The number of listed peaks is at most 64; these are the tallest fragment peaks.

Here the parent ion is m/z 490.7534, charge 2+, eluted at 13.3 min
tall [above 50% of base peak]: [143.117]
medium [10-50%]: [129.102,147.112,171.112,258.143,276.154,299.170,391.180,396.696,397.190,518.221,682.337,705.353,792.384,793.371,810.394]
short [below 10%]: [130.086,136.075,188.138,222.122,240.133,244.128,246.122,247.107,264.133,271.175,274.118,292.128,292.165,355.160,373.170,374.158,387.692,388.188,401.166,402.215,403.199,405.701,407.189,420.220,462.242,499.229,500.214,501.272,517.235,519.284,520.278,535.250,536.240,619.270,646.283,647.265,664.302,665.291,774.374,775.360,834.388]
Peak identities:
ion	m/z
y1 +K	147.112
y2 +E	276.154
y3 +D	391.180
y5 +YK	682.337
y6 +Q	810.394
y6 2+	405.701
y7 2+ +I	462.242
b2 +GI	171.112
b3 +Q	299.170
b6 +YKD	705.353
b7 +E	834.388
y1-H2O	129.102
y1-NH3	130.086
y2-H2O	258.143
y3-H2O	373.170
y3-NH3	374.158
y6-H2O	792.384
y6-NH3	793.371
y6-H2O 2+	396.696
y6-NH3 2+	397.190
a2	143.117
a3	271.175
int KD	244.128
int QY-CO	264.133
int QY	292.128
int YK	292.165
int YKD	407.189
int QYK	420.220
int QYKD	535.250
imm. Y	136.075
Best hit: GIQYKDEK
Estimated probability: 99%
Modifications: none; Formula: C43H69N11O15; Matched intensity: 82%; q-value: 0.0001; Precursor neutral mass: 979.492 Da

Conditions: The peptides come from proteins digested with trypsin. Instrument: Orbitrap Exploris 480; fragmentation: HCD.